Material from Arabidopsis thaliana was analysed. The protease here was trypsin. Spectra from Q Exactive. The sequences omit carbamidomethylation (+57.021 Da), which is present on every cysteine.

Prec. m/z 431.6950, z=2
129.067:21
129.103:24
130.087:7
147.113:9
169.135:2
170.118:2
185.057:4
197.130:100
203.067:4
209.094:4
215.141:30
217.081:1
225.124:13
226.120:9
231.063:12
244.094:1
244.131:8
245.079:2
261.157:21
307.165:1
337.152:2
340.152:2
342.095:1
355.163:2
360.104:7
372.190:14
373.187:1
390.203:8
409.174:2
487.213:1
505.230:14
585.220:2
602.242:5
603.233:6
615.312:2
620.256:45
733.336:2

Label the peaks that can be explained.
y1 at 147.113 | y2 at 261.157 | y3 at 390.203 | y4 at 505.230 | y5 at 620.256 | y6 at 733.336 | b5 at 602.242 | y1-H2O at 129.103 | y1-NH3 at 130.087 | y2-NH3 at 244.131 | y3-H2O at 372.190 | y4-H2O at 487.213 | y5-NH3 at 603.233 | b2-H2O at 225.124 | b3-H2O at 340.152 | a2 at 215.141 | int DD-CO at 203.067 | int DE-CO at 217.081 | int DD at 231.063 | int EN at 244.094 | int DE at 245.079 | int DDE-H2O at 342.095 | int DDE at 360.104

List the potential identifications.
EIDDENK
Conf.: secure